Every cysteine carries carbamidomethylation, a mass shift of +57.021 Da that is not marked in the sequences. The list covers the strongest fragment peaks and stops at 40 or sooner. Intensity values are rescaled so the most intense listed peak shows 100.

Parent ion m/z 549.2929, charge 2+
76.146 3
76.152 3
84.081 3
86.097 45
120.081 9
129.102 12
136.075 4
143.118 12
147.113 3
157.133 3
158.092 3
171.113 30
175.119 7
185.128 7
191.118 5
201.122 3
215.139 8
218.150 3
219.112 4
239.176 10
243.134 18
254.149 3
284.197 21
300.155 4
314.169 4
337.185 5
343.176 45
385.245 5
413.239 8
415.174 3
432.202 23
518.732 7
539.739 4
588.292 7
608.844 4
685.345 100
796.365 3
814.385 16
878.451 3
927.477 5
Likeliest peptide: VAIEPGVPCR
Estimated probability: 0.99
Formula: C47H80N14O14S; Mass error: +1.2 ppm
Assignments: 86.097 = Imm-L/I, 143.118 = a2+, 157.133 = int(AI-CO), 158.092 = y1-NH3+, 171.113 = b2+, 175.119 = y1+, 185.128 = int(AI), 215.139 = int(IE-CO), 243.134 = int(IE), 254.149 = int(PGV), 284.197 = b3+, 314.169 = int(AIE), 343.176 = y6++, 385.245 = a4+, 413.239 = b4+, 415.174 = y3-NH3+, 432.202 = y3+, 588.292 = y5+, 685.345 = y6+, 814.385 = y7+, 927.477 = y8+

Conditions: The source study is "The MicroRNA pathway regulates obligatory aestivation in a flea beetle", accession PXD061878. Organism(s): Psylliodes chrysocephalus. Experimental condition: material: whole body, adult females (pool of 4). Cleaved with trypsin. Acquisition: HCD on Q Exactive.